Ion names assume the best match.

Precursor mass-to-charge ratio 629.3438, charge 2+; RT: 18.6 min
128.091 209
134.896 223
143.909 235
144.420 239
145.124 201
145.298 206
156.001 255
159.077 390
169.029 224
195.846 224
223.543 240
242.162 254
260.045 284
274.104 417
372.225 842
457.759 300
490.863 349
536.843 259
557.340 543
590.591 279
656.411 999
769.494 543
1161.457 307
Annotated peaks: 656.411 -> y6, 372.225 -> y3, 557.340 -> y5, 769.494 -> y7, 274.104 -> b3, 159.077 -> b2
Interpretation: SADSQIVGKPQK
Estimated confidence: 0.99
Modified residues: none
Formula: C53H92N16O19
Mass error: +0.5 ppm
Bonds covered: 6 of 11
Species: Flavobacterium johnsoniae

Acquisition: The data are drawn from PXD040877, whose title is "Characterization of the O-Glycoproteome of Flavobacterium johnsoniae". The sample was taken from Flavobacterium johnsoniae UW101. The sample: strain: UW101; extract: SDS-PAGE gel bands, trypsin digest. The sample was digested using trypsin. Note that the instrument was Orbitrap Fusion Lumos.